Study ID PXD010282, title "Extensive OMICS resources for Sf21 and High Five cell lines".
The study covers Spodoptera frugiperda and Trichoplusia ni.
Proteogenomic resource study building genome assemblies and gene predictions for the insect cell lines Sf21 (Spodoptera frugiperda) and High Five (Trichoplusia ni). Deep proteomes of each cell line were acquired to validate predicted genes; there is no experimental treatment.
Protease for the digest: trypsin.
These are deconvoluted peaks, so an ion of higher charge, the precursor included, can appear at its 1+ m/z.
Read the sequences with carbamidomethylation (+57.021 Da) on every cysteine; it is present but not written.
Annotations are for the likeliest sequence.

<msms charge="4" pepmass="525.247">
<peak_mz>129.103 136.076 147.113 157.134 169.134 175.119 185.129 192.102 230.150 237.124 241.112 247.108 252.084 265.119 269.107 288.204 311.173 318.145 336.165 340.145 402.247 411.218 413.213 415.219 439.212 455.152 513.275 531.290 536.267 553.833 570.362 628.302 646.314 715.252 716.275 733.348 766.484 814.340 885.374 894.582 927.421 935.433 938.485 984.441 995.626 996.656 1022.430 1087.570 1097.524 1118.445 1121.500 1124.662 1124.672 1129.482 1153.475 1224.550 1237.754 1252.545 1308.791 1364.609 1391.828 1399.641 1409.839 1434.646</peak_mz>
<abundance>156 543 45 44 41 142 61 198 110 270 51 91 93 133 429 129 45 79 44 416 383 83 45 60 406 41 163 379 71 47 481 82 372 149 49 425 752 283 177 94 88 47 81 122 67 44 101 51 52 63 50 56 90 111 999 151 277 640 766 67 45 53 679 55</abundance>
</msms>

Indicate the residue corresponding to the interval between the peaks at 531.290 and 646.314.
The residue matching the gap of 115.024 is aspartate (D), residue mass 115.027.

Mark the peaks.
175.119 is y1; 288.204 is y2; 402.247 is y3; 531.290 is y4; 646.314 is y5; 733.348 is y6; 1399.641 is y12; 269.107 is b2; 340.145 is b3; 439.212 is b4; 536.267 is b5; 1153.475 is b10; 1252.545 is b11; 513.275 is y4-H2O; 628.302 is y5-H2O; 1434.646 is b13-H2O; 241.112 is a2; 411.218 is a4; 1224.550 is a11; 415.219 is internal DVLS; 455.152 is internal DSHD; 136.076 is Imm-Y

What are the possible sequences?
MHAVPYDSHDVLSDENLR (0.99)